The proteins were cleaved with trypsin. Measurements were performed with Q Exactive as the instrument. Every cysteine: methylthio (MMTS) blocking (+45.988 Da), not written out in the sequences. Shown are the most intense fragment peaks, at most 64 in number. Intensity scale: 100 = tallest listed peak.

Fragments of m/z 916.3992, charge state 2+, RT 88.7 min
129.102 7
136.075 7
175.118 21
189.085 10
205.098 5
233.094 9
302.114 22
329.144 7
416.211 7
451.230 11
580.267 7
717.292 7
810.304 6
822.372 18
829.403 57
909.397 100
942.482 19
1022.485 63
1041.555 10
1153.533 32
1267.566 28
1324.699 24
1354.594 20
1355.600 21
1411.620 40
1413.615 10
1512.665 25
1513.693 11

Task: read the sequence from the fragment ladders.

The 2+ precursor ion, m/z 916.3992, has neutral mass 1830.784 Da.

y ions read from the C-terminal end; the starting point is water plus a proton (19.018):
y1 175.118: +156.100 = R
y3 451.230: +276.112 = a gap that could be E + F
y4 580.267: +129.037 = E
y6 822.372: +242.105 = a gap that could be N + Q
y7 909.397: +87.025 = S
y8 1022.485: +113.088 = L/I
y9 1153.533: +131.048 = M
y10 1267.566: +114.033 = N
y11 1354.594: +87.028 = S
y12 1411.620: +57.026 = G
y13 1512.665: +101.045 = T
The whole peptide (MH+) lies 319.13 above the last y ion, matching a gap of unknown composition

b series from the N-terminal end, starting value H+ (1.007):
b2 189.085: +188.078 = a gap that could be G + M, or S + T
b(n) 810.304: +621.219 = a gap of unknown composition

The complement of y 1512.665 lies 131.05 from b 189.085: M

Sequence with mass gaps: [gap 188.078]MTGSNMLS[gap 242.105]E[gap 276.112]R. L stands for leucine or isoleucine, which have the same mass.

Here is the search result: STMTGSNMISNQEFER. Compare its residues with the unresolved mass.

- ST: calculated 188.080, observed 188.078
- NQ: calculated 242.102, observed 242.105
- FE: calculated 276.111, observed 276.112
The peptide's calculated mass is 1830.788 Da.

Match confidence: 99%
Fragment annotation:
175.12	y1
189.09	b2
205.10	TM-CO internal
233.09	TM internal
302.11	b3-H2O
451.23	y3
580.27	y4
810.30	b8
822.37	y6
909.40	y7
1022.49	y8
1153.53	y9
1267.57	y10
1354.59	y11
1355.60	y11 iso1
1411.62	y12
1512.67	y13